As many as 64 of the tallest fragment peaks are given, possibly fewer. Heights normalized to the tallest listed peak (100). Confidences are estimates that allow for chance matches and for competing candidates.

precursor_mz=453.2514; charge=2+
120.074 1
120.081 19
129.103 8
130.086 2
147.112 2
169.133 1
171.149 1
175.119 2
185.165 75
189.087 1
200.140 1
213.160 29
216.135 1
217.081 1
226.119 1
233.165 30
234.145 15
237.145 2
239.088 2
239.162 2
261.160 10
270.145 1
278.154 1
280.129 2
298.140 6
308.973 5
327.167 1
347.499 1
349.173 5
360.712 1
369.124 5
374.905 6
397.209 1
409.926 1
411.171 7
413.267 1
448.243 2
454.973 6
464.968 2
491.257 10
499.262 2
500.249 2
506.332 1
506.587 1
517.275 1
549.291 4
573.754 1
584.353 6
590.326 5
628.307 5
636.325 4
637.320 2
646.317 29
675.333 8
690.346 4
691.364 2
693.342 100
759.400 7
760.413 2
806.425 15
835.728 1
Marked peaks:
y1-H2O+: 129.103
y1-NH3+: 130.086
y1+: 147.112
a2+: 185.165
b2+: 213.160
y2-H2O+: 216.135
y2+: 234.145
y3+: 349.173
y5+: 549.291
y6+: 636.325
y7-H2O+: 675.333
y7+: 693.342
b8+: 759.400
y8+: 806.425
Proposed peptide: VIGSLSN(+0.98)SK
Estimated confidence: 99%
Mods: deamidation on N7
Formula: C38H68N10O15
Precursor error: +1.9 ppm
Share of listed intensity explained: 58%
Bonds covered: 7 of 8
Neutral mass: 904.488 Da
Residues the ladder does not order: L5-S6

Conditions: The specimen is from Homo sapiens. Protease for the digest: trypsin. Precursors were fragmented using HCD.